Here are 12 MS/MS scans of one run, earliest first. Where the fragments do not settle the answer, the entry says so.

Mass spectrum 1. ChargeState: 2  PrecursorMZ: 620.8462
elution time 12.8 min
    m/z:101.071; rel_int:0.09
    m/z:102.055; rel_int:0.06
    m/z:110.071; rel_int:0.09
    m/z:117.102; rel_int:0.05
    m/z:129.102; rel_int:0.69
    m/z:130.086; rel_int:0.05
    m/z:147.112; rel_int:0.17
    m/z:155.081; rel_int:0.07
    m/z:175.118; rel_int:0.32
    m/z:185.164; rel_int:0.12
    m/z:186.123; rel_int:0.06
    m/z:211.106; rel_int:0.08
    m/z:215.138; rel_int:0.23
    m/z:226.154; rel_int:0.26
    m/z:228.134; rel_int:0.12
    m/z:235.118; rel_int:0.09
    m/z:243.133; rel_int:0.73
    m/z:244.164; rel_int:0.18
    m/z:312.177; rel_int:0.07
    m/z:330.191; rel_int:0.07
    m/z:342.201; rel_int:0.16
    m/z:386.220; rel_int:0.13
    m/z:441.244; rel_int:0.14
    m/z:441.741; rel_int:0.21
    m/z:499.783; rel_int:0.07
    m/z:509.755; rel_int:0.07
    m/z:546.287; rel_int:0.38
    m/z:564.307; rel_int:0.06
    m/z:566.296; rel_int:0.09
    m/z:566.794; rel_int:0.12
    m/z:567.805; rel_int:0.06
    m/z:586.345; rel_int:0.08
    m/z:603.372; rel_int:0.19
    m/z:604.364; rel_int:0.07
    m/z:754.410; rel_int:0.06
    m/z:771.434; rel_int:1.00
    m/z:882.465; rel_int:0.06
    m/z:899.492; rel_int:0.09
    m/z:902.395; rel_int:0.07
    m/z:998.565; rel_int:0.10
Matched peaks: 101.071 = Imm-Q; 102.055 = Imm-E; 110.071 = Imm-H; 175.118 = y1; 215.138 = a2; 226.154 = int PK; 228.134 = int VQ; 235.118 = int PH; 243.133 = b2; 312.177 = y2; 342.201 = b3; 386.220 = y6++; 441.741 = y7-NH3++; 499.783 = y8++; 546.287 = y4; 564.307 = y9++; 754.410 = y6-NH3; 771.434 = y6; 882.465 = y7-NH3; 899.492 = y7; 998.565 = y8
Assignment: IEVQPKPHHR
Match probability: 99%
Modifications: none | Formula: C55H89N19O14

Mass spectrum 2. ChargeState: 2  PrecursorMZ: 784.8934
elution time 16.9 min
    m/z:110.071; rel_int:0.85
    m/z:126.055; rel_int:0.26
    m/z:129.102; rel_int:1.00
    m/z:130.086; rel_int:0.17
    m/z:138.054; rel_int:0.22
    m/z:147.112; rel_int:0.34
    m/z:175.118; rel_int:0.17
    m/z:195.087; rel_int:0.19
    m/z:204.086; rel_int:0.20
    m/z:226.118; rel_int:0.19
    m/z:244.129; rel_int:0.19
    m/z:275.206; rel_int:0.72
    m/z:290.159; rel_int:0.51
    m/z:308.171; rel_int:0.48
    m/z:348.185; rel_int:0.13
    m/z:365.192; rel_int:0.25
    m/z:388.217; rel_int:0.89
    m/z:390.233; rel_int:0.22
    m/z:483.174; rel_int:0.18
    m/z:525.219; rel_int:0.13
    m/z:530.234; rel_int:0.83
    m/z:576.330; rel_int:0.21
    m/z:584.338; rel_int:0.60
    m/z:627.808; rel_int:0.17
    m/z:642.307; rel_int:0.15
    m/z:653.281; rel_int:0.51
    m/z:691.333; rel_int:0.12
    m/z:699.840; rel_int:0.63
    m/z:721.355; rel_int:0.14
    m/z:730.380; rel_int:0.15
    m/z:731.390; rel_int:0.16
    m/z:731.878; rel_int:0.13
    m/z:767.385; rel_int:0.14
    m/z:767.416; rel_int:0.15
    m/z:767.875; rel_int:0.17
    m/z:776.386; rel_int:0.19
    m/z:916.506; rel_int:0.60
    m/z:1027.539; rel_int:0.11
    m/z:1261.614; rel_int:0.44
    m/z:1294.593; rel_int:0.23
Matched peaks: 110.071 = Imm-H; 129.102 = y1-H2O; 130.086 = y1-NH3; 147.112 = y1; 195.087 = int HG; 226.118 = int QP; 244.129 = int DK; 275.206 = y2; 290.159 = b3-H2O; 308.171 = b3; 365.192 = b4; 390.233 = y3; 483.174 = int HGC[+57.0215]Q; 525.219 = b5; 576.330 = y5; 653.281 = b6; 691.333 = y13-NH3++; 699.840 = y13++; 776.386 = prec-NH3++; 916.506 = y9; 1027.539 = y10-NH3; 1261.614 = y12
Assignment: GLHGC[+57.0215]QPGSVSVDKK
Match probability: 99%
Modifications: carbamidomethylation on C5 | Formula: C65H109N21O22S

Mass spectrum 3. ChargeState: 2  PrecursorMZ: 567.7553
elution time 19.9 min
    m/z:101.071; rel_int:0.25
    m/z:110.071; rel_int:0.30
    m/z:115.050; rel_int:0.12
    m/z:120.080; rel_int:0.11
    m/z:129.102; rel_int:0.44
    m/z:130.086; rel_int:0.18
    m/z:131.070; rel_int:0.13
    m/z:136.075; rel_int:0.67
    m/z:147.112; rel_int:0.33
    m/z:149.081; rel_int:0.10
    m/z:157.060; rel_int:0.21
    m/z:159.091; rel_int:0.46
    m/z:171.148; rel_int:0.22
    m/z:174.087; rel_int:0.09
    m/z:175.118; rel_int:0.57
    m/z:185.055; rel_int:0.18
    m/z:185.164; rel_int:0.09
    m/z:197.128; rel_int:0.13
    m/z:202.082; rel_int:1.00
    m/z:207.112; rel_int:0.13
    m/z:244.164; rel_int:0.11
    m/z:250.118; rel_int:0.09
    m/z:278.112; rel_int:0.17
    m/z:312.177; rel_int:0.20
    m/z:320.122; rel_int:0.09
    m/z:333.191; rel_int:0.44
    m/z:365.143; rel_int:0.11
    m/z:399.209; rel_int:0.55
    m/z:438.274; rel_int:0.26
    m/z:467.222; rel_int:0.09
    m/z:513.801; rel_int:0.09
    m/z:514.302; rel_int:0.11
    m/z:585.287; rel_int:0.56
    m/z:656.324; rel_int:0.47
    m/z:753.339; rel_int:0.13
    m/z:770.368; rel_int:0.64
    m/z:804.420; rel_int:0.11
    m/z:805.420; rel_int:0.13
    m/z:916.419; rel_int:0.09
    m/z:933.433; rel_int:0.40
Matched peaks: 110.071 = Imm-H; 136.075 = Imm-Y; 159.091 = Imm-W; 174.087 = a2; 175.118 = y1; 185.055 = b2-NH3; 202.082 = b2; 250.118 = int NY-CO; 278.112 = int NY; 312.177 = y2; 365.143 = b3; 399.209 = y3; 467.222 = y7++; 585.287 = y4; 656.324 = y5; 753.339 = y6-NH3; 770.368 = y6; 933.433 = y7
Assignment: SNYNAWSHR
Match probability: 99%
Modifications: none | Formula: C49H67N17O15

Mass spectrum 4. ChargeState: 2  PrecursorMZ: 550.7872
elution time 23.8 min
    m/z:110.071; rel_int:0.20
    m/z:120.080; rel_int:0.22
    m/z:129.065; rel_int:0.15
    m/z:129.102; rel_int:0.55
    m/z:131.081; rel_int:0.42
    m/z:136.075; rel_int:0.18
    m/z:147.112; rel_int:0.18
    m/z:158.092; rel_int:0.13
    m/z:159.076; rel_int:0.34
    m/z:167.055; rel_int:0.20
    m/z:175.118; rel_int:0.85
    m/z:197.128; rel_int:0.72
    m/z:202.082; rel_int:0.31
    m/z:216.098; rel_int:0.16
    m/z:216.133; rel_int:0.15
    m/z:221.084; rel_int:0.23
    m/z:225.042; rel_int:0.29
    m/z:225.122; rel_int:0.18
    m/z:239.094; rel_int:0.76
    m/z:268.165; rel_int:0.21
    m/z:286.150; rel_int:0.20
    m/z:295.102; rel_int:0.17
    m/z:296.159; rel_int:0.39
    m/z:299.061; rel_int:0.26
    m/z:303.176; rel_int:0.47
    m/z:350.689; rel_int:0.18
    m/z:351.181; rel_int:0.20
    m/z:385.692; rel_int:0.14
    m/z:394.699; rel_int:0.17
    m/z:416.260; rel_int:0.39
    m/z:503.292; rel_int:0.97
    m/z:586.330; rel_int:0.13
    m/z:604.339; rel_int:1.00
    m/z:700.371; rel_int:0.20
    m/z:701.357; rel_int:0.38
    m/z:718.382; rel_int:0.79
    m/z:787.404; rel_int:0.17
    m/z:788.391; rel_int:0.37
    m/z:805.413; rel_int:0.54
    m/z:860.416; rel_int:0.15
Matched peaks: 131.081 = int AS-CO; 158.092 = y1-NH3; 159.076 = int AS; 175.118 = y1; 197.128 = a2; 202.082 = int SN; 216.098 = int NT; 225.122 = b2; 268.165 = a3; 286.150 = y2-NH3; 296.159 = b3; 303.176 = y2; 350.689 = y6-H2O++; 351.181 = y6-NH3++; 394.699 = y7-NH3++; 416.260 = y3; 503.292 = y4; 586.330 = y5-H2O; 604.339 = y5; 700.371 = y6-H2O; 701.357 = y6-NH3; 718.382 = y6; 787.404 = y7-H2O; 788.391 = y7-NH3; 805.413 = y7
Assignment: [-17.0265]-QIASNTSLQR
Match probability: 99%
Modifications: cyclisation to pyroglutamate on the N-terminus | Formula: C45H77N15O17

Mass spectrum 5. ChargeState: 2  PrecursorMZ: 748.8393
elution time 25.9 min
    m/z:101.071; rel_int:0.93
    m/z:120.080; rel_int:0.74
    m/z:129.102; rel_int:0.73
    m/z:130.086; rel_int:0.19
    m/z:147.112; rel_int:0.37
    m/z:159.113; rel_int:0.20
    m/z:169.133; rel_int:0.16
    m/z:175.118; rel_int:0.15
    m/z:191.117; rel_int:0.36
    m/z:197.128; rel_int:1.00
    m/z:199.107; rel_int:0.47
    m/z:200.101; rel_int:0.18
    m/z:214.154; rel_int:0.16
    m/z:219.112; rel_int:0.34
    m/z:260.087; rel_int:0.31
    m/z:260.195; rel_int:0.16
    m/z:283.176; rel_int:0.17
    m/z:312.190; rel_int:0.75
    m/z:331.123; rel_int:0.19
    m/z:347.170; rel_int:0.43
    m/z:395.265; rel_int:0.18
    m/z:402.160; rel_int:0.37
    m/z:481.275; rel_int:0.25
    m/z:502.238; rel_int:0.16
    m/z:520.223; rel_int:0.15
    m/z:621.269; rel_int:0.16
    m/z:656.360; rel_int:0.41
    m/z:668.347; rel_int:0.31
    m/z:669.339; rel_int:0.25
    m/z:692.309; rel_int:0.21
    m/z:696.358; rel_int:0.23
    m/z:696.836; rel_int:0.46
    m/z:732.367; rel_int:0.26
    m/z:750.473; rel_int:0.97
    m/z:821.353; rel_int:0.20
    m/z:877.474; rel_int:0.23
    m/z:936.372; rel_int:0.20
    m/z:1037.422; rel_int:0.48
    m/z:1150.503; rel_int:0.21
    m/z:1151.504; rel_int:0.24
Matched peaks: 101.071 = Imm-Q; 120.080 = Imm-F; 129.102 = y1-H2O; 130.086 = y1-NH3; 147.112 = y1; 191.117 = a2; 219.112 = b2; 347.170 = b3; 520.223 = y4; 621.269 = y5; 692.309 = y6; 821.353 = y7; 936.372 = y8; 1037.422 = y9; 1150.503 = y10; 1151.504 = y10 M+1
Assignment: FAQLTDEATDEEK
Match probability: 99%
Modifications: none | Formula: C63H97N15O27

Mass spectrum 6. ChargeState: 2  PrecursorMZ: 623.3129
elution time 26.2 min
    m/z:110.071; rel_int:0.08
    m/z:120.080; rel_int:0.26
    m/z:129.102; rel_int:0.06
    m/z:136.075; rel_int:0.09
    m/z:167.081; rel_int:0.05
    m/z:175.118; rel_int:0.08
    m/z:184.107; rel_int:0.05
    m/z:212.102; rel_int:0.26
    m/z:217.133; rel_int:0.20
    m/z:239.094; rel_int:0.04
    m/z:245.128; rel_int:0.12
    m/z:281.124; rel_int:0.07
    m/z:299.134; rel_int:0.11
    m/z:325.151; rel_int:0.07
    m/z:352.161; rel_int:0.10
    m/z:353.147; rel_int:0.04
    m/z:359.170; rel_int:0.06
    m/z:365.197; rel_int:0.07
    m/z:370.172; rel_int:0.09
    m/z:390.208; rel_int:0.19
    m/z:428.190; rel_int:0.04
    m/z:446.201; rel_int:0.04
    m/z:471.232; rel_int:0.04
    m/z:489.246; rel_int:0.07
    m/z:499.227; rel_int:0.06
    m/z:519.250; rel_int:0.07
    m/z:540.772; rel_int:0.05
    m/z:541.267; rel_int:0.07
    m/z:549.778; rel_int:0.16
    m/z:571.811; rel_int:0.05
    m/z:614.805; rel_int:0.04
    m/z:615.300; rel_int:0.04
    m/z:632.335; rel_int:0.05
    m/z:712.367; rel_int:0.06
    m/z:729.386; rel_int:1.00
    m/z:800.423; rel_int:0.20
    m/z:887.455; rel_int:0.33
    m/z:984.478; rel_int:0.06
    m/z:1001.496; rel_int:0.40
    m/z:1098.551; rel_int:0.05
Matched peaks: 120.080 = Imm-F; 175.118 = y1; 184.107 = int PN-CO; 212.102 = int PN; 217.133 = a2; 245.128 = b2; 281.124 = int PNS-H2O; 299.134 = int PNS; 359.170 = b3; 365.197 = y7++; 370.172 = int PNSA; 390.208 = y4; 428.190 = b4-H2O; 446.201 = b4; 499.227 = b5-H2O; 519.250 = y5; 540.772 = y11-H2O++; 541.267 = y11-NH3++; 549.778 = y11++; 614.805 = prec-NH3++; 632.335 = y6; 729.386 = y7; 800.423 = y8; 887.455 = y9; 984.478 = y10-NH3; 1001.496 = y10; 1098.551 = y11
Assignment: FPNSAPLEGGTR
Match probability: 99%
Modifications: none | Formula: C54H84N16O18

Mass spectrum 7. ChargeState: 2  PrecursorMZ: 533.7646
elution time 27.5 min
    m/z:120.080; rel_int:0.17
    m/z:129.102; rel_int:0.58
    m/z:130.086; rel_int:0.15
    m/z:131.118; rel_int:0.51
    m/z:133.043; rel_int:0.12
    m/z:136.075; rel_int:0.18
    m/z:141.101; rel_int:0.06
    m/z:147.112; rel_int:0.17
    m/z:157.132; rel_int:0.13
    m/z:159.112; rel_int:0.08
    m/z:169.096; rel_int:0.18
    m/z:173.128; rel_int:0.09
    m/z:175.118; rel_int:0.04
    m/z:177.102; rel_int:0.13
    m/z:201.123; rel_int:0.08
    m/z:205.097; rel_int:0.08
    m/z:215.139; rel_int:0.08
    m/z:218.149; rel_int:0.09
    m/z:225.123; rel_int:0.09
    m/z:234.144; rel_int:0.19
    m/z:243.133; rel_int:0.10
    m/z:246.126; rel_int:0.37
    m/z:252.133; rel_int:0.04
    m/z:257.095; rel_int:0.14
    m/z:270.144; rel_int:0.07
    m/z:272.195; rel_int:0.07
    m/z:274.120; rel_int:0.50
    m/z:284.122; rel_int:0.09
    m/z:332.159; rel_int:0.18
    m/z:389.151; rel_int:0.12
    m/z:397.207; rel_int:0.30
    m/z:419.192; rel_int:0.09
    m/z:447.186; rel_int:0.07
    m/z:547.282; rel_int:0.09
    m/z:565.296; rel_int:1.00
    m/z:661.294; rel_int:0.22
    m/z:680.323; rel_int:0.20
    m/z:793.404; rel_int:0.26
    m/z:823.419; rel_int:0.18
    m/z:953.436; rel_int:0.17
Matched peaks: 129.102 = y1-H2O; 130.086 = y1-NH3; 133.043 = Imm-C(cam); 136.075 = Imm-Y; 141.101 = int PA-CO; 147.112 = y1; 169.096 = int PA; 234.144 = y2; 246.126 = a2; 274.120 = b2; 284.122 = int DPA; 332.159 = int PAY; 389.151 = int C[+57.0215]ID; 397.207 = y3; 419.192 = int PAYS; 447.186 = int DPAY; 547.282 = y5-H2O; 565.296 = y5; 680.323 = y6; 793.404 = y7; 953.436 = y8
Assignment: IC[+57.0215]IDPAYSK
Match probability: 99%
Modifications: carbamidomethylation on C2 | Formula: C47H75N11O15S

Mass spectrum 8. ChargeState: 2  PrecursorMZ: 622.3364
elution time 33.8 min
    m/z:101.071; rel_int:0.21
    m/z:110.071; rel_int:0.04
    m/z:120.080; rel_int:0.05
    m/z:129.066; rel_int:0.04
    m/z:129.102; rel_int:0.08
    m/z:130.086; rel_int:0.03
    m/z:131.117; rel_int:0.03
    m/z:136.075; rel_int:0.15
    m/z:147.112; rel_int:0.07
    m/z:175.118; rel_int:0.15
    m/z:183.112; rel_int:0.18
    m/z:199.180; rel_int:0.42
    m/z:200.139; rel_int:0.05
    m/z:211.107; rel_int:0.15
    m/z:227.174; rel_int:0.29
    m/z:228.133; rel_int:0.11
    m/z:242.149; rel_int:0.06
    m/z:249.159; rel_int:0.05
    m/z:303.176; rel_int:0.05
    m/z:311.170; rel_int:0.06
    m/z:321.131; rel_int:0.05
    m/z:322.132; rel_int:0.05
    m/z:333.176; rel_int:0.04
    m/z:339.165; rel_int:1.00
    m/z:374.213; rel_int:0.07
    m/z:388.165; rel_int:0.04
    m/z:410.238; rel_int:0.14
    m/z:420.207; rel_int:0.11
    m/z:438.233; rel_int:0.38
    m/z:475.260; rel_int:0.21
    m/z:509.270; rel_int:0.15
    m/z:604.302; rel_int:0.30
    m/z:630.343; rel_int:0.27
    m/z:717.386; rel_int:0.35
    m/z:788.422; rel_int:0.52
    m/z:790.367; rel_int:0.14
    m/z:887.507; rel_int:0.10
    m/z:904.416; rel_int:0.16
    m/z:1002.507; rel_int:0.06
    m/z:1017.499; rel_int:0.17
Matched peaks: 101.071 = Imm-Q; 175.118 = y1; 200.139 = int VQ-CO; 211.107 = b2-H2O; 228.133 = int VQ; 303.176 = y2; 339.165 = b3-H2O; 374.213 = y3; 438.233 = b4-H2O; 475.260 = y4; 509.270 = b5-H2O; 604.302 = y5; 717.386 = y6; 788.422 = y7
Assignment: Q[+0.9840]VQVALETAQR
Match probability: 50%
Alternative assignments: QVQVALETAQR isolated at M+1 - 25%; QVQ[+0.9840]VALETAQR - 25%

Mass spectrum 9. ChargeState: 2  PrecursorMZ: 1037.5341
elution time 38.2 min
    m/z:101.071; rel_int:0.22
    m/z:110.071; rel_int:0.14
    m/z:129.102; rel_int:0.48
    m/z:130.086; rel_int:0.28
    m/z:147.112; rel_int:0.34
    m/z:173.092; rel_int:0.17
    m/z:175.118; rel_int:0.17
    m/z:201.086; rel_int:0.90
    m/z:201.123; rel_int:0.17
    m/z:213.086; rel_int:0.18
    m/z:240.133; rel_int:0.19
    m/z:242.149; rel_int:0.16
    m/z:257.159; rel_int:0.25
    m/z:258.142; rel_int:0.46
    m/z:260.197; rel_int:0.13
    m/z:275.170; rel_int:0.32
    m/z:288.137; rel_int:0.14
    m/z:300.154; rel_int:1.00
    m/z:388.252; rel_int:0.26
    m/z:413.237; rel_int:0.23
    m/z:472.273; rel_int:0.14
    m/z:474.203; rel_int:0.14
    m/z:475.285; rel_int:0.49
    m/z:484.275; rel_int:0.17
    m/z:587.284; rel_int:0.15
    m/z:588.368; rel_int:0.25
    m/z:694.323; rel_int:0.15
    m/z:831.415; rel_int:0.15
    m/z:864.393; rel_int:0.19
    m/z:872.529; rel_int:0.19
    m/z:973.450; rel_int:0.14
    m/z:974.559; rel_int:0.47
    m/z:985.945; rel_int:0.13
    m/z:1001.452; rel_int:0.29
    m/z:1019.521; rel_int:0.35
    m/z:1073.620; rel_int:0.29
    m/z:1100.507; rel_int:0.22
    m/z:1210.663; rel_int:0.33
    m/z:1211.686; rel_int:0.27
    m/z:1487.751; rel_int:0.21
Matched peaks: 101.071 = Imm-Q; 110.071 = Imm-H; 129.102 = y1-H2O; 130.086 = y1-NH3; 147.112 = y1; 201.123 = int TV; 242.149 = int LQ; 257.159 = y2-H2O; 258.142 = y2-NH3; 275.170 = y2; 388.252 = y3; 475.285 = y4; 587.284 = b5; 588.368 = y5; 694.323 = b12++; 864.393 = b7; 973.450 = a8; 974.559 = y9; 1001.452 = b8; 1073.620 = y10; 1100.507 = b9; 1210.663 = y11
Assignment: [+43.0058]-AEVIMNYHVGETVLSLQK
Match probability: 98%
Modifications: carbamylation on the N-terminus | Formula: C91H148N24O29S

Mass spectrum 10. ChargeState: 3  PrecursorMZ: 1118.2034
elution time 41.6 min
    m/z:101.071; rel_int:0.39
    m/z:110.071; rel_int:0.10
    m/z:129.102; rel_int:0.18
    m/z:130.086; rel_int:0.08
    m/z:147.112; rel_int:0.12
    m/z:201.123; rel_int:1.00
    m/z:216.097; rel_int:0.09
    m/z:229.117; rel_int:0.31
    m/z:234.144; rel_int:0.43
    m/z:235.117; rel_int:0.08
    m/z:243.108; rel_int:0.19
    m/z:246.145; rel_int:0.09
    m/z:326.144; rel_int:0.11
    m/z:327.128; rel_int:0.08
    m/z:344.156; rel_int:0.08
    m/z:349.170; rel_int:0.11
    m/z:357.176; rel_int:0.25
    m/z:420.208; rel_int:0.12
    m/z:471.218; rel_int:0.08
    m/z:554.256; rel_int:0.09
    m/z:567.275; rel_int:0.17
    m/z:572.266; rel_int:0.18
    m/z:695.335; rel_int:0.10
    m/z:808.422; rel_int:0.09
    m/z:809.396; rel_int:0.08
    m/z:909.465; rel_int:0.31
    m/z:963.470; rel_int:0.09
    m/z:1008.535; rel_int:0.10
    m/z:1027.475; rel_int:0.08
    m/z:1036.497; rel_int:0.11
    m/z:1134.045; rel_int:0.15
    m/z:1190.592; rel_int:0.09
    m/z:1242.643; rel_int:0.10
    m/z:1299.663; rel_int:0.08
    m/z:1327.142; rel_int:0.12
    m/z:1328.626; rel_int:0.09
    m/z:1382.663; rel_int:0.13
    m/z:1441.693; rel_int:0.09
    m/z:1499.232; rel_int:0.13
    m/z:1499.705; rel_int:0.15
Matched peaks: 101.071 = Imm-Q; 110.071 = Imm-H; 201.123 = a2; 216.097 = int NT; 229.117 = b2; 235.117 = int PH; 243.108 = int QN; 326.144 = int QNT-H2O; 344.156 = int QNT; 357.176 = b3; 471.218 = b4; 554.256 = b5-H2O; 572.266 = b5; 1027.475 = b18++; 1134.045 = y21++; 1190.592 = y22++; 1299.663 = y12; 1327.142 = y24++; 1382.663 = y25-NH3++; 1441.693 = y26++
Assignment: DIQNTQC[+57.0215]LLNVEHLSAGC[+57.0215]PHVTLQFADSKG
Match probability: 90%
Modifications: carbamidomethylation on C7 and carbamidomethylation on C18 | Formula: C142H226N42O48S2

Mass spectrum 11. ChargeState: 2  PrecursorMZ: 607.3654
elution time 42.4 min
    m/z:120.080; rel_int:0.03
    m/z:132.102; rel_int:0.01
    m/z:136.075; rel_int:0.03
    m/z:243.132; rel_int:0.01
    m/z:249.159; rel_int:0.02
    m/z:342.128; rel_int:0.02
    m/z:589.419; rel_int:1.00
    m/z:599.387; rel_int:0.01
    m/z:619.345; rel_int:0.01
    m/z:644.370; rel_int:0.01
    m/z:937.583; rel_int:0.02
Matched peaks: 136.075 = Imm-Y; 249.159 = a2; 599.387 = y5; 937.583 = y9
Assignment: YLGPALLLTPR
Match probability: 60%

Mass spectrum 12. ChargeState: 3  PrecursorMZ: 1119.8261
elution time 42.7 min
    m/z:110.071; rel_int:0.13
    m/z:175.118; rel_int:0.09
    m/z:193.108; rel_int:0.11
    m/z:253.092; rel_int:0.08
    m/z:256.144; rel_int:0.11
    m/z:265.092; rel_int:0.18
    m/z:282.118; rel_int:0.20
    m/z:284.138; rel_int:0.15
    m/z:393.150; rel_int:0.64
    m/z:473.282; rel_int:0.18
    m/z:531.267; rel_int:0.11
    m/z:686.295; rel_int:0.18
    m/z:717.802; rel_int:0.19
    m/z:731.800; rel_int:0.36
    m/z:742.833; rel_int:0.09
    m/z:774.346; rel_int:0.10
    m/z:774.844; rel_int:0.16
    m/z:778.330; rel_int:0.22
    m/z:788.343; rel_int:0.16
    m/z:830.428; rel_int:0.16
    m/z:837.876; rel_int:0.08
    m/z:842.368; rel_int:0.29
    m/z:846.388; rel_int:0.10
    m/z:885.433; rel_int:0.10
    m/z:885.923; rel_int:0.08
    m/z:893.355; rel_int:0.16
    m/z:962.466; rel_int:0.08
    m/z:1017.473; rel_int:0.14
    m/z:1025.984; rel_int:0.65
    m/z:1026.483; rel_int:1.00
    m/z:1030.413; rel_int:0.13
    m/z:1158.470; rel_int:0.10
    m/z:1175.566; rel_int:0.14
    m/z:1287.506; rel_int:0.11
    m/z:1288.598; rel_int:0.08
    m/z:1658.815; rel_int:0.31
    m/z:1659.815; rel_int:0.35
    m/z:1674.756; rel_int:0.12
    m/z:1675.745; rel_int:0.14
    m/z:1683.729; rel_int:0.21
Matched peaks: 110.071 = Imm-H; 175.118 = y1; 531.267 = y4; 731.800 = b12++; 778.330 = y6; 788.343 = b13++; 837.876 = b14++; 842.368 = y13++; 846.388 = b7; 893.355 = y7; 1030.413 = y8; 1158.470 = y9; 1287.506 = y10; 1674.756 = b14; 1683.729 = y13
Assignment: [-17.0265]-QLPC[+57.0215]NHLFHDGC[+57.0215]IVPWLEQHDSC[+57.0215]PVC[+57.0215]R
Match probability: 90%
Modifications: cyclisation to pyroglutamate on the N-terminus, carbamidomethylation on C4, carbamidomethylation on C12, carbamidomethylation on C23 and carbamidomethylation on C26 | Formula: C145H213N43O42S4

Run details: Material from Homo sapiens was analysed. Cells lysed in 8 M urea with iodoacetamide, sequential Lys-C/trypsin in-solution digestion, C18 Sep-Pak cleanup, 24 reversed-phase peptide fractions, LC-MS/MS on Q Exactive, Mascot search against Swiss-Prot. Sample details: run type: fraction series; strain: MHCC97H; material: cells; health: hepatocellular carcinoma; method: Q Exactive, data-dependent LC-MS/MS. Fragmentation = HCD.